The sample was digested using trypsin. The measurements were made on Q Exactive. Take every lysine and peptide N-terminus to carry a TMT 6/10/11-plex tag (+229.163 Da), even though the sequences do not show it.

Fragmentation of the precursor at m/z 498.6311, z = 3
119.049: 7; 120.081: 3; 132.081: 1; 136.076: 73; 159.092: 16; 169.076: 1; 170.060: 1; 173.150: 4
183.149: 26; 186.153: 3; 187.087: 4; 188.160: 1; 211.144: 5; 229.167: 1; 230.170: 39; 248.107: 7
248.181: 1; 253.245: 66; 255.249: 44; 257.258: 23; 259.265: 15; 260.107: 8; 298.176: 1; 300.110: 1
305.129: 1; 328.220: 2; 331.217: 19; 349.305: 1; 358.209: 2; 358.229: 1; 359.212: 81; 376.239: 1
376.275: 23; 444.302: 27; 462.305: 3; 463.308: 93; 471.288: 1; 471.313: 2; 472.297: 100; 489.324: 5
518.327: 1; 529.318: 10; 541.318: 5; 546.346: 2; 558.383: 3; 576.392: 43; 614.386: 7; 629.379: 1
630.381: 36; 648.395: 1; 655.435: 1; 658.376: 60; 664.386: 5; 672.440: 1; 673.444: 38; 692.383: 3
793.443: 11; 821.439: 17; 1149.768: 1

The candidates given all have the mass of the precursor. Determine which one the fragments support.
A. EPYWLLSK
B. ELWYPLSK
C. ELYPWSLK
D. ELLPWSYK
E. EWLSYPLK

B (ELWYPLSK).

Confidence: near certain, 99%
Peak annotations:
- 472.30: b_2+
- 463.31: y_2+
- 359.21: b_1+
- 136.08: imm. Y
- 658.38: b_3+
- 576.39: y_3+
- 230.17: tag ion
- 673.44: y_4+
- 630.38: a_3+
- 444.30: a_2+
- 183.15: int. PL-CO
- 376.28: y_1+
- 331.22: a_1+
- 821.44: b_4+
- 159.09: imm. W
- 793.44: a_4+
- 211.14: int. PL
- 558.38: y_3-H2O+
- 328.22: y_4-H2O++
- 655.44: y_4-H2O+
- 298.18: int. PLS